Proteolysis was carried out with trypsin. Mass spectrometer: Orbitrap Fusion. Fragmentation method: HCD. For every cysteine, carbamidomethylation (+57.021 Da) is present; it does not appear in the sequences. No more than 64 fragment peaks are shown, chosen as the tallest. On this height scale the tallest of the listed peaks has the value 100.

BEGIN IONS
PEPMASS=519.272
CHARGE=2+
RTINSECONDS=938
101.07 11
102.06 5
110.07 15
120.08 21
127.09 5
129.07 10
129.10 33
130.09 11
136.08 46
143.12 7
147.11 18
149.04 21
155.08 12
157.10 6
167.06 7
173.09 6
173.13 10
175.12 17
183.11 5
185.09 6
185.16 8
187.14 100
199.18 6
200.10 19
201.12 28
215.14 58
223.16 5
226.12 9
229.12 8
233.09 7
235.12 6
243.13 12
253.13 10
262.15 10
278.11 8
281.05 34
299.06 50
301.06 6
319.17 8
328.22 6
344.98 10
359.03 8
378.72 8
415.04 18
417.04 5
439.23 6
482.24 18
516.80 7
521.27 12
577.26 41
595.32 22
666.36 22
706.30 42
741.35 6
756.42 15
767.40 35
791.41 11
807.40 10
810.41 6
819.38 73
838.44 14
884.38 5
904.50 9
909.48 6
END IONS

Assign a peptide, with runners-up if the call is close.
GAAATALYGSR
Match probability: 0.99

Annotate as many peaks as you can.
101.07 [a2], 129.07 [b2], 136.08 [immonium Y], 175.12 [y1], 200.10 [b3], 253.13 [b4-H2O], 262.15 [y2], 319.17 [y3], 482.24 [y4], 595.32 [y5], 666.36 [y6], 767.40 [y7], 838.44 [y8], 909.48 [y9]

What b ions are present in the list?
b2 and b3.

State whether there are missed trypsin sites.
The peptide contains none.

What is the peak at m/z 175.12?
Ion y1 is the peak at m/z 175.12: the last residue (R), charge 1+.